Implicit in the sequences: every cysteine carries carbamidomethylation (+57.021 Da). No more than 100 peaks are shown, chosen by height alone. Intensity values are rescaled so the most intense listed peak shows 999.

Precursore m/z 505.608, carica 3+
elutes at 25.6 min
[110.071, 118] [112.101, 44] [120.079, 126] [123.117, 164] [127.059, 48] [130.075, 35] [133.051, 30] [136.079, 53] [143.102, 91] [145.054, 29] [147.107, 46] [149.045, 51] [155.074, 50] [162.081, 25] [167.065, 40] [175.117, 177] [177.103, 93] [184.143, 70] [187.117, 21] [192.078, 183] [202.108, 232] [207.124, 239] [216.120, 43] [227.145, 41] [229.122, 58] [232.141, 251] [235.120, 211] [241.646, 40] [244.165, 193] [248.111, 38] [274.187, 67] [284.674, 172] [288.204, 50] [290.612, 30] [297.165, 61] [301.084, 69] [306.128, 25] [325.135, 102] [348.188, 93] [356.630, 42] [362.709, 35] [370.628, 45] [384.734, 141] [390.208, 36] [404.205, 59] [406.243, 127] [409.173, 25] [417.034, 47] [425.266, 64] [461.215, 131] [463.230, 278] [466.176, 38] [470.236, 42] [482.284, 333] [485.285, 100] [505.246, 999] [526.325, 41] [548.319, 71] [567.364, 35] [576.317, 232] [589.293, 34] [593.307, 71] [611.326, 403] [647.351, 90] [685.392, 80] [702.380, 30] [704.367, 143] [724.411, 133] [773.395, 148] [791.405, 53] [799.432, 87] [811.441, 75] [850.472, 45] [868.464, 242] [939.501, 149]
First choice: [Delta:H(2)C(2)]-AHLDIAGSLEGHLR - probable
Modified residues: an acetaldehyde adduct on the N-terminus; Monoisotopic mass: 1513.8001 Da; Backbone bonds with an ion: 11 of 13; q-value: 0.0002; Protein's organism: Homo sapiens; Observed mass: 1513.802 Da; Residues whose order the peaks leave open: A1-H2, L3-D4
Annotation:
110.071 immonium H
175.117 y1
207.124 a2
235.120 b2
241.646 y4^2+
288.204 y2
297.165 y5-H2O^2+
362.709 y6^2+
425.266 y3
463.230 b4
482.284 y4
548.319 a5
576.317 b5
611.326 y5
647.351 b6
704.367 b7
724.411 y6
773.395 b8-H2O
791.405 b8
811.441 y7
868.464 y8
939.501 y9

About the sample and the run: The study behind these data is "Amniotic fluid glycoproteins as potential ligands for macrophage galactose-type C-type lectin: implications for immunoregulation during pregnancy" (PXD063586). Sample organism: Homo sapiens. Experimental condition: material: amniotic fluid. Enzymatic digestion was performed using trypsin. The instrument in this experiment was Orbitrap Exploris 480.